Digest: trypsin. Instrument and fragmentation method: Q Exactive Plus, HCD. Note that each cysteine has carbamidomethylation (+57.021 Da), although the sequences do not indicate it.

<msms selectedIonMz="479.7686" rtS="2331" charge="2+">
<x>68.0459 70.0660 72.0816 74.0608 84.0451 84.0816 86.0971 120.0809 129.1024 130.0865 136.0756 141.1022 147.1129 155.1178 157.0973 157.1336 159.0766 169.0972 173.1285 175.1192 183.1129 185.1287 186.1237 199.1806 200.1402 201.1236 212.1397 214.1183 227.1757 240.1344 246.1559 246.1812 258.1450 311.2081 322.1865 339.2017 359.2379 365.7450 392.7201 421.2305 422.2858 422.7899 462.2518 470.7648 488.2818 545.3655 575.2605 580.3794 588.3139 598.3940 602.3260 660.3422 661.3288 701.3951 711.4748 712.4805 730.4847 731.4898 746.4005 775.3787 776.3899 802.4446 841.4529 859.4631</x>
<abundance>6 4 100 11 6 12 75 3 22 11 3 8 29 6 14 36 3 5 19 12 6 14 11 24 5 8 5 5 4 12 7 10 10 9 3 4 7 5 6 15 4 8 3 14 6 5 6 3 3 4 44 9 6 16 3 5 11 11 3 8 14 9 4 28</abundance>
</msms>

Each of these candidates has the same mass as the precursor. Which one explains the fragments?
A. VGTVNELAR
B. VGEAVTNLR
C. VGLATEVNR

A - VGTVNELAR.

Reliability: very strong, 99%
Identified fragments: {"V immonium": 72.0816, "T immonium": 74.0608, "E-H2O immonium": 84.0451, "L/I immonium": 86.0971, "a2": 129.1024, "b2": 157.0973, "internal LA-CO": 157.1336, "internal GT": 159.0766, "internal TV-CO": 173.1285, "y1": 175.1192, "internal TV-H2O": 183.1129, "internal LA": 185.1287, "internal VN-CO": 186.1237, "internal TV": 201.1236, "internal VN": 214.1183, "b3-H2O": 240.1344, "y2": 246.1559, "b3": 258.1450, "b4-H2O": 339.2017, "y3": 359.2379, "y7-H2O++": 392.7201, "y8-H2O++": 421.2305, "parent-H2O++": 470.7648, "y4": 488.2818, "y5": 602.3260, "y6": 701.3951, "y7": 802.4446, "y8-H2O": 841.4529, "y8": 859.4631}